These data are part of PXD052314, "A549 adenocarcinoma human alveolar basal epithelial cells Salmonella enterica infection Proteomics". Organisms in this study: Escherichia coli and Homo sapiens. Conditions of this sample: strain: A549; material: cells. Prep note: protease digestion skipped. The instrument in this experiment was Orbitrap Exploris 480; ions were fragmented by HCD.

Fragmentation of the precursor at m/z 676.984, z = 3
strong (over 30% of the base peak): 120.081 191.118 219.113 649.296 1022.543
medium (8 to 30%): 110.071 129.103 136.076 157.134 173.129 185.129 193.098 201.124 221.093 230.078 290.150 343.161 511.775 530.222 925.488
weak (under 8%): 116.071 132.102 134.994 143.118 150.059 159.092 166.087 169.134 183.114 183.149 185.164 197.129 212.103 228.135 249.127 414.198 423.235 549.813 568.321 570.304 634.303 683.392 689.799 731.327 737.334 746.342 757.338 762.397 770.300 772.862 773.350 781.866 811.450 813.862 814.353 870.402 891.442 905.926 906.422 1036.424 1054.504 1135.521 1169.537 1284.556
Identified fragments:
110.071: imm. H
120.081: imm. F
136.076: imm. Y
150.059: y1
157.134: internal-AL-CO
173.129: internal-TV-CO
183.114: internal-TV-H2O
185.129: internal-AL
191.118: a2
201.124: internal-TV
219.113: b2
228.135: internal-LN
230.078: internal-ND
249.127: y2
290.150: b3
343.161: internal-LND
414.198: internal-ALND
634.303: y5
762.397: y6
813.862: y13++
870.402: y14++
891.442: y7
905.926: y15++
906.422: y15++ iso1
1054.504: y8
1169.537: y9
1284.556: y10
Suggested sequence: AFALNDLDDYEKHFTVM
Match probability: 99%
Elemental formula: C92H133N21O29S
Calculated mass: 2027.9299 Da
Intensity explained: 59%
Bonds covered: 11 of 16
Species: Homo sapiens
Neutral mass: 2027.930 Da
Order not fixed by the main ion series: A1-F2, N5-L7, H13-T15